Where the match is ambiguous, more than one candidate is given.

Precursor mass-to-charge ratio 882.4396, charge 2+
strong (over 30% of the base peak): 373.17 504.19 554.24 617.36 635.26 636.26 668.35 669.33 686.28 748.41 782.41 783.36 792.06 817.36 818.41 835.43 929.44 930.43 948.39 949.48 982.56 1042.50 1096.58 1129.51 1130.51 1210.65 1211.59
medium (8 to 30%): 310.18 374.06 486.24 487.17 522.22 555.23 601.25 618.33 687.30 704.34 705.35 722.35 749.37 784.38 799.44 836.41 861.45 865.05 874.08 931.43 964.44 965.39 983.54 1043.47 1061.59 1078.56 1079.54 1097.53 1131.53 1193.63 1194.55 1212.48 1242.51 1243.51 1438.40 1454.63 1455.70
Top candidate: SLYSAISLFNNPM(+15.99)KY, about even / SLYSAISLFNNP(+15.99)MKY, about even
The site of the modification is ambiguous.
From protein: Asporin (Aspn, Q99MQ4)
Position in protein: 335-349
Precursor neutral mass: 1762.865 Da
Peak labels, taking the likeliest candidate: 310.18 [y2] | 554.24 [y4] | 668.35 [y5] | 782.41 [y6] | 929.44 [y7] | 1042.50 [y8] | 1129.51 [y9] | 1242.51 [y10] | 522.22 [b5] | 635.26 [b6] | 722.35 [b7] | 835.43 [b8] | 982.56 [b9] | 1096.58 [b10] | 1210.65 [b11] | 1454.63 [b13] | 792.06 [b14 2+] | 504.19 [b5-H2O] | 617.36 [b6-H2O] | 704.34 [b7-H2O] | 964.44 [b9-H2O] | 1078.56 [b10-H2O] | 1079.54 [b10-NH3] | 1193.63 [b11-NH3] | 555.23 [y4 iso1] | 618.33 [b6-H2O iso1] | 636.26 [b6 iso1] | 669.33 [y5 iso1] | 705.35 [b7-H2O iso1] | 836.41 [b8 iso1] | 930.43 [y7 iso1] | 965.39 [b9-H2O iso1] | 983.54 [b9 iso1] | 1043.47 [y8 iso1] | 1097.53 [b10 iso1] | 1130.51 [y9 iso1] | 1194.55 [b11-NH3 iso1] | 1211.59 [b11 iso1] | 1243.51 [y10 iso1] | 1455.70 [b13 iso1]

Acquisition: In terms of species, the sample is from Mus musculus. Recorded for this sample: treatment: pulsed SILAC heavy lysine diet. The proteins were cleaved with trypsin. The peptide ions were fragmented by CID. Fragment masses are of low resolution, good to about 0.5 m/z.